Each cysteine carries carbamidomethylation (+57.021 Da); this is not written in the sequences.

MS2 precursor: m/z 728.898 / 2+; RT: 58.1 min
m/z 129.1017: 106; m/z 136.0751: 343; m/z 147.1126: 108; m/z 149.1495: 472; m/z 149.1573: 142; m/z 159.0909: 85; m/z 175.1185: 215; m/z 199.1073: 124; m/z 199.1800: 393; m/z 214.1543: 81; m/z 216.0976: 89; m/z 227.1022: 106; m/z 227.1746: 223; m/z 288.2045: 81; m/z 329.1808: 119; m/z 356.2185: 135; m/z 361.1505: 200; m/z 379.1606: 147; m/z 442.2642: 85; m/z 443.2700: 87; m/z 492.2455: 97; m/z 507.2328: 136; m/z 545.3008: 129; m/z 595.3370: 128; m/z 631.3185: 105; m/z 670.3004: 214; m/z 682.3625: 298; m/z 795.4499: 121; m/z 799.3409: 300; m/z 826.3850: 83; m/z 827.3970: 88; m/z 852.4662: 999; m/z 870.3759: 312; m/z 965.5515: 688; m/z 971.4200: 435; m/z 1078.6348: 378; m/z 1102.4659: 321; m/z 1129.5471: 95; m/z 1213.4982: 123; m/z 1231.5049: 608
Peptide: YSQLLGLHEQLR (confident)
Modifications: none | Calculated mass: 1455.7834 Da | Cleavages seen: 8 of 11 | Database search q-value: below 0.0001 | Protein's organism: Homo sapiens | Precursor neutral mass: 1455.781 Da
Peak labels: 852.4662 [y7], 965.5515 [y8], 1078.6348 [y9], 136.0751 [immonium Y], 682.3625 [y5], 175.1185 [y1], 361.1505 [b3-18], 379.1606 [b3], 545.3008 [y4], 595.3370 [y10-17^2], 795.4499 [y6], 329.1808 [internal SQL], 492.2455 [b4], 216.0976 [internal SQ], 442.2642 [internal SQLL], 288.2045 [y2]
Further peaks fit a co-eluting peptide: LIEMTAEYACTR (2+, m/z 729.34): 227.1746 [b2], 356.2185 [b3], 507.2328 [y4], 670.3004 [y5], 799.3409 [y6], 870.3759 [y7], 971.4200 [y8], 1102.4659 [y9], 1231.5049 [y10]

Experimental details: Taxonomy: Homo sapiens. The sample: material: retinal pigment epithelium, organelle-enriched fraction; clinical group: no AMD (Minnesota Grading System stage 1). Digested with trypsin. Instrument for these spectra: Orbitrap Fusion Lumos.